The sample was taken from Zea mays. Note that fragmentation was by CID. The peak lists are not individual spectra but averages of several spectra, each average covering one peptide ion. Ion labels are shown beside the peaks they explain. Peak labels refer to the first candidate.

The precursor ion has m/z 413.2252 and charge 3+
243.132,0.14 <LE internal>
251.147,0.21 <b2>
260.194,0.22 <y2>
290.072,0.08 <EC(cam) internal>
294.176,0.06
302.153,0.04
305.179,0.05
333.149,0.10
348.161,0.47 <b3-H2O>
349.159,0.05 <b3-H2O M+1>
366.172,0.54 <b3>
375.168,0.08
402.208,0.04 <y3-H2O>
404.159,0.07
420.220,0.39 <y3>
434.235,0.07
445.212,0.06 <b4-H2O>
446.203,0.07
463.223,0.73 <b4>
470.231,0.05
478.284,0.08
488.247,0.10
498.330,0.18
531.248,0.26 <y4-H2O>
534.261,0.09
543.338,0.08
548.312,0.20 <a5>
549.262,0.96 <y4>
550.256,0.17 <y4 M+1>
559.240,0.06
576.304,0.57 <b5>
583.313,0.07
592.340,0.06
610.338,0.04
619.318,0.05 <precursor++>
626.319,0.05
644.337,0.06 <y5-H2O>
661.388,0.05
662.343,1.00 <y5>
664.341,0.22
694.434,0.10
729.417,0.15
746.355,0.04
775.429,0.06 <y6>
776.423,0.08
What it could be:
1) HIDPLLEC(cam)LK	confident, 99%
Modifications: carbamidomethylation on C8; Chemical formula: C55H92N14O16S; Monoisotopic mass: 1236.6536 Da; Matched intensity: 76%; Bonds covered: 7 of 9